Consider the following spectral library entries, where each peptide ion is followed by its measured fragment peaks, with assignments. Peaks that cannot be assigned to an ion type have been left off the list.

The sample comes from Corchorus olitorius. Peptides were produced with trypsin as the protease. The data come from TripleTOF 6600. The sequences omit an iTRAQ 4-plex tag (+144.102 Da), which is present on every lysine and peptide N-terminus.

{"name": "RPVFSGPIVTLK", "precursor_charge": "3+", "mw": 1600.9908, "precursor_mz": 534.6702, "peakList": [[145.1109, 34, "intact tag"], [291.2170, 100, "y1"], [301.2052, 31, "b1"], [357.2215, 12, "b5-18^2+"], [366.2152, 12, "b5^2+"], [380.2523, 15, "b2-18"], [394.7349, 19, "b6^2+"], [404.2973, 49, "y2"], [487.3339, 15, "y3-18"], [505.3473, 80, "y3"], [604.4169, 44, "y4"], [717.5180, 15, "y5"], [760.4496, 47, "a6"], [788.4487, 69, "b6"], [885.5079, 17, "b7"], [970.5908, 43, "a8"], [998.5934, 9, "b8"]]}
Chance of being right: 99%

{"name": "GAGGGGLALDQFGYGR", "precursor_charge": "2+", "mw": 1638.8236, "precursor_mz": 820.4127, "peakList": [[120.0796, 29, "immonium F"], [136.0748, 29, "immonium Y"], [145.1112, 44, "intact tag"], [158.0937, 20, "y1-17"], [171.1069, 25, "internal GL"], [175.1216, 49, "y1"], [245.1655, 25, "a2"], [273.1670, 15, "b2"], [330.1854, 29, "b3"], [387.2065, 15, "b4"], [444.2291, 34, "b5"], [501.2544, 100, "b6"], [586.3397, 48, "a7"], [614.3312, 64, "b7"], [627.2899, 20, "y12^2+"], [657.3779, 15, "a8"], [685.3585, 26, "b8"], [710.3443, 40, "y6-17"], [727.3523, 86, "y6"], [825.3512, 15, "y7-17"], [842.3627, 38, "y7"], [955.4527, 10, "y8"], [1026.5074, 39, "y9"], [1041.5413, 30, "b11"], [1139.5626, 15, "y10"], [1196.6176, 20, "y11"], [1310.6267, 10, "y13"], [1367.6460, 10, "y14"], [1438.6766, 29, "y15"]]}
Chance of being right: 99%